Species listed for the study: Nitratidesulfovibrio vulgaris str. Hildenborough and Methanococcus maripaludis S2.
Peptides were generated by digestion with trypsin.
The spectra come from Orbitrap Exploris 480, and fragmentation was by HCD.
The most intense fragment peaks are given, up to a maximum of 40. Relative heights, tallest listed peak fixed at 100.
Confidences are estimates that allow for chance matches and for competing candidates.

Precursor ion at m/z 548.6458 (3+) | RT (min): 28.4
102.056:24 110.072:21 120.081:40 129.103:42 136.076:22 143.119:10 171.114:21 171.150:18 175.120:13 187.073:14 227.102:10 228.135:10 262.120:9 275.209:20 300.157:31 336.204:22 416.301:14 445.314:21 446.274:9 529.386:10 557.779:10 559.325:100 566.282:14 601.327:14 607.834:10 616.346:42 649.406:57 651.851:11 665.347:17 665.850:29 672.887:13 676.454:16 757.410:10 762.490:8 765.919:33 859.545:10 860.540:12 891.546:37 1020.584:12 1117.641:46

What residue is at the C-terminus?
R (arginine).

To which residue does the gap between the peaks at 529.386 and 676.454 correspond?
The separation is 147.068, consistent with phenylalanine (F) at residue mass 147.068.

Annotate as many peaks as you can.
imm. E (102.056), imm. F (120.081), a2 (143.119), b2 (171.114), y1 (175.120), int GE (187.073), int PE (227.102), int LN (228.135), b3 (300.157), y3 (416.301), y7²⁺ (446.274), y4 (529.386), y9²⁺ (559.325), y10-NH3²⁺ (607.834), y10²⁺ (616.346), y11²⁺ (672.887), y5 (676.454), y13-NH3²⁺ (757.410), y13²⁺ (765.919), y7 (891.546), y8 (1020.584), y9 (1117.641)

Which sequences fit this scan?
LGELNPESQFILKR
Reliability: very strong, 99%
Probably co-isolated: VVHLDKPFTYEPLGFGIKK/4 at m/z 547.81, with y2 (275.209), b3 (336.204), y4 (445.314), y6 (649.406), y7 (762.490), y8 (859.545)